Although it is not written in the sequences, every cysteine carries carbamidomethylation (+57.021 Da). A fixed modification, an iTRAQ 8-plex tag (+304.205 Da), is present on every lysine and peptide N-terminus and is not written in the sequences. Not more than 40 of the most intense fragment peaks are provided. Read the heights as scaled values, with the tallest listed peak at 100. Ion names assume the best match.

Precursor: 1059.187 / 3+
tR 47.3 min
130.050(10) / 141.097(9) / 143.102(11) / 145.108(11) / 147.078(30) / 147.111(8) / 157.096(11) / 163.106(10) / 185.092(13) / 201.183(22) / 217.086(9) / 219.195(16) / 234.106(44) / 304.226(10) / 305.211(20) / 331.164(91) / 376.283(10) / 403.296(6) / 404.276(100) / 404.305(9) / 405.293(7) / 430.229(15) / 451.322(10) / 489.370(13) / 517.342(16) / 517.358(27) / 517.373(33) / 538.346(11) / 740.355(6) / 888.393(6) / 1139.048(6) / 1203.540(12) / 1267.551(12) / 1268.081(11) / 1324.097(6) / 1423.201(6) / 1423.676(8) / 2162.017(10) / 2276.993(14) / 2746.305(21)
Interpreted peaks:
mz,ion
147.078,y1
234.106,y2
331.164,y3
430.229,y4
404.276,b1
517.358,b2
2162.017,b17
1139.048,b18^2
1203.540,b19^2
1267.551,b20^2
1324.097,b21^2
2746.305,b22
1423.201,b23^2
130.050,y1-NH3
217.086,y2-NH3
376.283,a1
489.370,a2
157.096,int(PS-CO)
185.092,int(PS)
305.211,intact tag
Peptide call: VIPGMGEFGDRYFGTDDDEQLVVPSQ
Match confidence: 90%
PTMs: only the fixed ones | Formula: C133[13C]7H211N34[15N]O47S | Intensity explained: 67% | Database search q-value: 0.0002

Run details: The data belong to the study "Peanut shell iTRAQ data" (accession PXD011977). The analysed material came from Arachis hypogaea. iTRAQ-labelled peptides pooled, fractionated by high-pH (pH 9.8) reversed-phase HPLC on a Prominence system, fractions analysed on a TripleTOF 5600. Conditions of this sample: run type: fraction series; material: shell; extract: high-pH reversed-phase peptide fraction; itraq channels: mixed treatment conditions. Proteins were cut into peptides with trypsin. The measurements were made on TripleTOF 5600.